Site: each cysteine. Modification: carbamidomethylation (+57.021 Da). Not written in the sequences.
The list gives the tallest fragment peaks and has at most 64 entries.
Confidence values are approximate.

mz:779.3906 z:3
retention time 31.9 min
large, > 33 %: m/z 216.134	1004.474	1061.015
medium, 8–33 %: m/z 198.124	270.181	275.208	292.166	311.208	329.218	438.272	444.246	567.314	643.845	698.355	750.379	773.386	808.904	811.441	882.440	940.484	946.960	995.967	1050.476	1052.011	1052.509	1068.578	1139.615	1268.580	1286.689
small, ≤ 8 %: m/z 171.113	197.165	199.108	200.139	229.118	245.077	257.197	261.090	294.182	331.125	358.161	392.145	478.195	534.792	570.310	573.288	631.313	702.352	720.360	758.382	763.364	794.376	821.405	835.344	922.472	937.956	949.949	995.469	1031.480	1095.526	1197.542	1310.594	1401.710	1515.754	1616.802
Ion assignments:
ion	m/z
y2	275.208
y3	438.272
y4	567.314
y5	698.355
y6	811.441
y7	940.484
y8	1068.578
y8^2	534.792
y9	1139.615
y9^2	570.310
y10	1286.689
y10^2	643.845
y11	1401.710
y12	1515.754
y12^2	758.382
y13	1616.802
y13^2	808.904
y14^2	882.440
y15^2	946.960
y16^2	1004.474
y17^2	1061.015
y18^3	750.379
b2	216.134
b3	329.218
b4	444.246
b5	573.288
b6	720.360
b7	821.405
b9	1050.476
b10	1197.542
b11	1268.580
b13^2	763.364
b16^2	949.949
b17^2	1031.480
b18^2	1095.526
y2-18	257.197
y7-18	922.472
y15-18^2	937.956
y16-18^2	995.469
y16-17^2	995.967
y17-18^2	1052.011
y17-17^2	1052.509
b2-18	198.124
b2-17	199.108
b3-18	311.208
b6-18	702.352
precursor-18^3	773.386
internal-AK	200.139
internal-LD	229.118
internal-DE	245.077
internal-ME	261.090
internal-YK	292.166
internal-TND	331.125
internal-LDE	358.161
internal-DEF	392.145
internal-FTND	478.195
Peptide call: SKLDEFTNDFAKELMEYKK 0.99
Mods: none
Precursor mass error: +4.0 ppm
Bond coverage: 18 of 18
Source protein: E3 ubiquitin-protein ligase RBBP6 (RBBP6, Q7Z6E9)
Location: 656-674
Order not shown by the fragments: none

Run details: The biological material was derived from Homo sapiens. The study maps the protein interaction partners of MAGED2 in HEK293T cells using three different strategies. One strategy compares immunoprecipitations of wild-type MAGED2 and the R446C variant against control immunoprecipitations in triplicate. The sample: strain: HEK293T; material: cells; treatment: control immunoprecipitation. The digestion used trypsin. Fragmentation by HCD.